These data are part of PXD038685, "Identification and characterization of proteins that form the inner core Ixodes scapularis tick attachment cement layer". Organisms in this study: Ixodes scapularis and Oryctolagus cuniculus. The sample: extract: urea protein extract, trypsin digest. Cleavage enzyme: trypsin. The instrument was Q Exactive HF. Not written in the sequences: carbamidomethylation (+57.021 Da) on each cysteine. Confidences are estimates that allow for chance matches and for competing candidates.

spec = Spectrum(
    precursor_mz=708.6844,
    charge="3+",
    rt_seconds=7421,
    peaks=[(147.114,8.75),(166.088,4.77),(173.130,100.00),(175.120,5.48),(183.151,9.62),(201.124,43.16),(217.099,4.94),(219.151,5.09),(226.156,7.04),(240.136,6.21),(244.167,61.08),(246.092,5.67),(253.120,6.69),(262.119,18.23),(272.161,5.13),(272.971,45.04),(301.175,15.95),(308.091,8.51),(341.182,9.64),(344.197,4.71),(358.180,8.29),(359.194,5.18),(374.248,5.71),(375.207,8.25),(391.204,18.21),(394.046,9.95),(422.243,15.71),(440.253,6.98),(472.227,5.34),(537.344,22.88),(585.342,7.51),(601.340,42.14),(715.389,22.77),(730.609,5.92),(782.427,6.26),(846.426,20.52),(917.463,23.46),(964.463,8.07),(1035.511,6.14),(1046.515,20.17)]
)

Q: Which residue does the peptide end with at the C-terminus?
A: K (lysine).

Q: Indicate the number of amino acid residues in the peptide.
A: Peptide length = 19 residues.

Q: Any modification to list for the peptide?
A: Yes. Reportable: oxidation on M17.

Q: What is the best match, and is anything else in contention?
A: SIASVFNMDLEAMNPIM(ox)PK (very strong, 99%)

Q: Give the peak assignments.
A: {"y1": 147.114, "a2": 173.130, "b2": 201.124, "y2-H2O": 226.156, "y2": 244.167, "NM internal": 246.092, "FN internal": 262.119, "b3": 272.161, "y5^2": 301.175, "b4-H2O": 341.182, "PIM(ox) internal": 358.180, "b4": 359.194, "y3": 391.204, "b5-H2O": 440.253, "NPIM(ox) internal": 472.227, "y5-CH4SO": 537.344, "y5": 601.340, "y6": 715.389, "y7-CH4SO": 782.427, "y7": 846.426, "y8": 917.463, "y9": 1046.515}

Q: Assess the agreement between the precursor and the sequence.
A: The mass error is +10.0 ppm, as the calculated m/z is 708.6773.